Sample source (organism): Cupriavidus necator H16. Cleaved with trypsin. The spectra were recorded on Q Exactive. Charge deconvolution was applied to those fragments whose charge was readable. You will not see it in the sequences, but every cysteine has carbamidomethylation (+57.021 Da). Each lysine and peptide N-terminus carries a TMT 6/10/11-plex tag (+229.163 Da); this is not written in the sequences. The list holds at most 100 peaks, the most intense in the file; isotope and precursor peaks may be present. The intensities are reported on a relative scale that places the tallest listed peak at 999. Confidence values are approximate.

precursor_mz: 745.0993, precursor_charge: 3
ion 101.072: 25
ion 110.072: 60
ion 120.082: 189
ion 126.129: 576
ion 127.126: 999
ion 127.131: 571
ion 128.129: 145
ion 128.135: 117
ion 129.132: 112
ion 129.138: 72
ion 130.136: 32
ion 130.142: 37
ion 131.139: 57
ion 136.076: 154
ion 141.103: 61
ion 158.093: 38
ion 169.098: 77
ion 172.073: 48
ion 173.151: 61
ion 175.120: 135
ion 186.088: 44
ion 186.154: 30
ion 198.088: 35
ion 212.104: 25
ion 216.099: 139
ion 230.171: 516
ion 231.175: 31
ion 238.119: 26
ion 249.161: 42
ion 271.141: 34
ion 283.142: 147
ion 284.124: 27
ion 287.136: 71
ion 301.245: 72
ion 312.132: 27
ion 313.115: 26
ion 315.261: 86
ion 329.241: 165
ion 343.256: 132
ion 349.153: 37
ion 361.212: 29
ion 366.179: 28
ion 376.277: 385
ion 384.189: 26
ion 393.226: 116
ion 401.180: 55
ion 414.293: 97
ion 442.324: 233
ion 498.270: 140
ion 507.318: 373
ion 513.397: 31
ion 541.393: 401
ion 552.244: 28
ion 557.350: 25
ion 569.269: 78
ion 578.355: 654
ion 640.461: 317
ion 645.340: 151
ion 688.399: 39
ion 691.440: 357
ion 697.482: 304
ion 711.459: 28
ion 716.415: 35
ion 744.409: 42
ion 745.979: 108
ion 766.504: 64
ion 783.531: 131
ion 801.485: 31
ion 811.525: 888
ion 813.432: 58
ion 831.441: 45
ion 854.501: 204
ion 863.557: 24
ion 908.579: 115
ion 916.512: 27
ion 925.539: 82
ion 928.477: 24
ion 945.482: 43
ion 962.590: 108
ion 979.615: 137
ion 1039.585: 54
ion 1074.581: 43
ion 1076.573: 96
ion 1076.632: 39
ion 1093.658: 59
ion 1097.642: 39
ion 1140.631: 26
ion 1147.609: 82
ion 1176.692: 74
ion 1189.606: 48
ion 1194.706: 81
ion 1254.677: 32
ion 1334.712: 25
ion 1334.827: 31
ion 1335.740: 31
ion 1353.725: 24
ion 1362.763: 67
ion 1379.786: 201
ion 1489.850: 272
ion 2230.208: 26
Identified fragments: 376.277: y1 +K, 507.318: y2 +M, 578.355: y3 +A, 691.440: y4 +I, 854.501: y5 +Y, 925.539: y6 +A, 1039.585: y7 +N, 1140.631: y8 +T, 1254.677: y9 +N, 329.241: b1 +V, 442.324: b2 +L, 541.393: b3 +V, 640.461: b4 +V, 697.482: b5 +G, 811.525: b6 +N, 908.579: b7 +P, 979.615: b8 +A, 1093.658: b9 +N, 1194.706: b10 +T, 1379.786: b12 +NA, 962.590: b8-NH3, 1076.632: b9-NH3, 1176.692: b10-H2O, 1362.763: b12-NH3, 301.245: a1, 513.397: a3, 783.531: a6, 141.103: internal PA-CO, 158.093: internal AN-CO, 169.098: internal PA, 172.073: internal GN, 186.088: internal AN, 198.088: internal NT-H2O, 212.104: internal NP, 216.099: internal NT, 271.141: internal VGN, 283.142: internal NPA, 287.136: internal ANT, 349.153: internal NAY, 384.189: internal PANT, 401.180: internal ANTN, 569.269: internal PANTNA, 136.076: imm(Y), 230.171: intact tag, 126.129: tag reporter, 127.126: tag reporter, 127.131: tag reporter, 128.129: tag reporter, 128.135: tag reporter, 129.132: tag reporter, 129.138: tag reporter, 130.136: tag reporter, 130.142: tag reporter, 131.139: tag reporter, 231.175: intact tag iso1
Shortlist: {"VLVVGNPANTNAYIAMK": "confident, 99%"}
Modified residues: only the fixed ones
Molecular formula: C95[13C]8H171N23[15N]2O27S
Monoisotopic mass: 2232.2706 Da
Intensity explained: 78%
Cleavages seen: 16 of 16
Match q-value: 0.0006
Source protein: Malate dehydrogenase (mdh, Q0K8F5)
Position in protein: 127-143
Neutral mass: 2232.276 Da
Order taken from the database: none